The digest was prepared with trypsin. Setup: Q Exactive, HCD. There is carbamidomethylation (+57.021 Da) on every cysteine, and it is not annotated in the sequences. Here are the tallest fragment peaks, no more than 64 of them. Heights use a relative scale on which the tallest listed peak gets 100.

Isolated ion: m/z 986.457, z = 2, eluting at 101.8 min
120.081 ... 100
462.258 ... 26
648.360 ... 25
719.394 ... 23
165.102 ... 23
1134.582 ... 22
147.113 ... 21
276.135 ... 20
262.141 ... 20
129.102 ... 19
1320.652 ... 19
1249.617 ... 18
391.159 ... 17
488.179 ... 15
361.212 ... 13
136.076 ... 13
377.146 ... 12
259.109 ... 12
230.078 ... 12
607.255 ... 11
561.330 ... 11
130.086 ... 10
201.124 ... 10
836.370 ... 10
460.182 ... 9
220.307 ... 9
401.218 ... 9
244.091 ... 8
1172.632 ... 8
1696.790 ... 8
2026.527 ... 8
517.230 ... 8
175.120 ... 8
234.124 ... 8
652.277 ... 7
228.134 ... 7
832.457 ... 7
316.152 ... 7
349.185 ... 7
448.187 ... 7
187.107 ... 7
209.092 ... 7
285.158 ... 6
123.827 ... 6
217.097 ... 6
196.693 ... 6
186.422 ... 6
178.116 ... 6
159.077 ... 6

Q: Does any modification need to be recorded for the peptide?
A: No.

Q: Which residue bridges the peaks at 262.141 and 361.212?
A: The gap comes to 99.071. The residue that fits is valine (V), residue mass 99.068.

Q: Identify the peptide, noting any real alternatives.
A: FQDNFADGMNIASVTVDK
Confidence in the match: 99%
Alternative assignments: -

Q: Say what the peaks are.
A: 120.081: Imm-F, 129.102: y1-H2O, 130.086: y1-NH3, 147.113: y1, 159.077: AS internal, 187.107: SV internal, 201.124: VT internal, 228.134: NI internal, 230.078: DN internal, 244.091: QD internal, 259.109: b2-NH3, 262.141: y2, 276.135: b2, 316.152: TVD internal, 361.212: y3, 377.146: DNF internal, 391.159: b3, 448.187: DNFA internal, 462.258: y4, 488.179: b4-NH3, 561.330: y5, 648.360: y6, 652.277: b5, 719.394: y7, 1134.582: y11, 1249.617: y12, 1320.652: y13, 1696.790: y16

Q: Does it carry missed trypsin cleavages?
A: None.

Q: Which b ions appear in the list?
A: b2, b3 and b5.

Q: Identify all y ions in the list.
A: y1, y2, y3, y4, y5, y6, y7, y11, y12, y13 and y16.